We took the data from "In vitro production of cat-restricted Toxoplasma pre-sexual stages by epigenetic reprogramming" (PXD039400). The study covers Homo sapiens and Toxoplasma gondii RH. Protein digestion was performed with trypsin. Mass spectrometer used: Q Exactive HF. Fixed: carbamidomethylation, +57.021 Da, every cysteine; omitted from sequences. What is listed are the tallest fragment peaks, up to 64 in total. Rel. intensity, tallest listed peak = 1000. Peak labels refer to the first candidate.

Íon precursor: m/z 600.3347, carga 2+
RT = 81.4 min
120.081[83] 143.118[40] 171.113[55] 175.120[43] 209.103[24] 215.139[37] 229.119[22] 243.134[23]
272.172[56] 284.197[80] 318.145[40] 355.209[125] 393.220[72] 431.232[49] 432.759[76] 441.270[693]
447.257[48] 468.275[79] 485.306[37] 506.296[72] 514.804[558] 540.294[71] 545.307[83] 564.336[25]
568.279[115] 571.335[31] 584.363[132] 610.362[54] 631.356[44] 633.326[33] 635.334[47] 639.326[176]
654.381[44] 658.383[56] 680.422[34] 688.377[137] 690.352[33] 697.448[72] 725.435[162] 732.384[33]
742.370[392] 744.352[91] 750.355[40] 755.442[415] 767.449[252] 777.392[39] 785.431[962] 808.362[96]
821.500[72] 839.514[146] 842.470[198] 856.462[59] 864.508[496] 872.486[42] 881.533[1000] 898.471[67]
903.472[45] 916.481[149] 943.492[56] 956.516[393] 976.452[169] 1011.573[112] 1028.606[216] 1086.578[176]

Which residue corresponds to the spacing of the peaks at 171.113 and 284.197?
The peaks are 113.084 apart, matching leucine or isoleucine (L/I) with residue mass 113.084.

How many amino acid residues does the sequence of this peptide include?
11 residues in total.

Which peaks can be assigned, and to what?
143.12  a(2)
171.11  b(2)
284.20  b(3)
355.21  y(3)
393.22  y(7)^2
631.36  y(5)
688.38  y(6)
785.43  y(7)
916.48  y(8)
1086.58  y(10)

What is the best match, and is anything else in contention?
IGIMPGYIHAK (99%)

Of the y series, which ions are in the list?
y3, y5, y6, y7, y8 and y10.

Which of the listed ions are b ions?
b2 and b3.

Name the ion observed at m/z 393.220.
The peak at m/z 393.220 belongs to y(7)^2, i.e. the last 7 residues (PGYIHAK), charge 2+.